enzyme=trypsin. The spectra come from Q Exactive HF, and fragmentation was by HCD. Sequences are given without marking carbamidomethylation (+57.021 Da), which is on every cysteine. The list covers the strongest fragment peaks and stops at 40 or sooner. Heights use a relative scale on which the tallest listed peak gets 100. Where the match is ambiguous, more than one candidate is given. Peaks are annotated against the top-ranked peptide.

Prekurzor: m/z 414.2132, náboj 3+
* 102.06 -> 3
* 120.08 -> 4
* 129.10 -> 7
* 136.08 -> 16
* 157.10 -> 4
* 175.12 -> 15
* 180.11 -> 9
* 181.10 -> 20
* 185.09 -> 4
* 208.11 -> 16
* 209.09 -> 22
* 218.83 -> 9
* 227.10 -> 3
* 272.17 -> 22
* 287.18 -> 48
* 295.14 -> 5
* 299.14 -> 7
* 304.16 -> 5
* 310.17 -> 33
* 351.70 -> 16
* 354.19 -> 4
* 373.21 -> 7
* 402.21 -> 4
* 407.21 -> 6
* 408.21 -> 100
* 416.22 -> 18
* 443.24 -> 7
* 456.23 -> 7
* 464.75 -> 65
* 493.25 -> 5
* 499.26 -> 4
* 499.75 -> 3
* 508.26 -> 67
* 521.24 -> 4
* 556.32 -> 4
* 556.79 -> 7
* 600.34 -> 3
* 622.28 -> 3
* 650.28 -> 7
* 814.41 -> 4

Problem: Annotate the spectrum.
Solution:
102.06 → imm(E)
157.10 → internal-PS-CO
175.12 → y1
185.09 → internal-PS
208.11 → b2-H2O
209.09 → b2-NH3
227.10 → internal-PE
287.18 → y4(2+)
295.14 → b3-H2O
304.16 → y2
310.17 → y7(3+)
351.70 → y5(2+)
407.21 → y6-H2O(2+)
408.21 → parent-H2O(3+)
416.22 → y6(2+)
443.24 → y3-NH3
456.23 → y7-NH3(2+)
464.75 → y7(2+)
499.26 → y8-H2O(2+)
499.75 → y8-NH3(2+)
508.26 → y8(2+)
521.24 → b5-H2O
556.32 → y4-NH3
556.79 → y9(2+)
650.28 → b6-H2O
814.41 → y6-NH3

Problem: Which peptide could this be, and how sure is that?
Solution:
- QPSPEEIRER, 99%